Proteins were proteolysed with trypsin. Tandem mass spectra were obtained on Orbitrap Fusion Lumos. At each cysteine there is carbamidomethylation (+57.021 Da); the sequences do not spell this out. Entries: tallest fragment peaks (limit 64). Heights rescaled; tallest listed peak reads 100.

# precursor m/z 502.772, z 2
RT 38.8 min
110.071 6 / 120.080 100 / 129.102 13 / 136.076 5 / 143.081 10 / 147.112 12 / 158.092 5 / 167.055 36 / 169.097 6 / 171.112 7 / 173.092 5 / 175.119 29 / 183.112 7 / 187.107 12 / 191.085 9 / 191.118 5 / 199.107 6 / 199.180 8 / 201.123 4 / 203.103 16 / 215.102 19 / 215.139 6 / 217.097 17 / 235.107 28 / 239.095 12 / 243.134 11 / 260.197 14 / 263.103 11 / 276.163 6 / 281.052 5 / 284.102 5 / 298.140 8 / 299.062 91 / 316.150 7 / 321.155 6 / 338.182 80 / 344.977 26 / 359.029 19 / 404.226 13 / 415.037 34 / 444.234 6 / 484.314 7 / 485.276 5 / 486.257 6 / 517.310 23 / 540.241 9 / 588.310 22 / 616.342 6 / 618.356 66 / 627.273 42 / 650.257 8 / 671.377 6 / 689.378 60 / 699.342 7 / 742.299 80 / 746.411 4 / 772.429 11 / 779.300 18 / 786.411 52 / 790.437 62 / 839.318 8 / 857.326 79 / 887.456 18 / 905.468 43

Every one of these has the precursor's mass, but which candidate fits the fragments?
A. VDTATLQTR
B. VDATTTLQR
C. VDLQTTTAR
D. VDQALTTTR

Choose A, VDTATLQTR. The matched b and y ions number 9 for A, 6 for B, 4 for C and 5 for D.

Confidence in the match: 0.99
Peak annotations: 618.356 is y5; 790.437 is y7; 905.468 is y8; 175.119 is y1; 517.310 is y4; 215.102 is b2; 887.456 is y8-H2O; 404.226 is y3; 187.107 is a2; 772.429 is y7-H2O; 298.140 is b3-H2O; 316.150 is b3; 276.163 is y2; 444.234 is y8-H2O++; 671.377 is y6-H2O; 158.092 is y1-NH3
Apparently also in the isolation window: FDDSSDYR (2+, m/z 502.70): 263.103 is b2; 338.182 is y2; 540.241 is y4; 627.273 is y5; 742.299 is y6; 857.326 is y7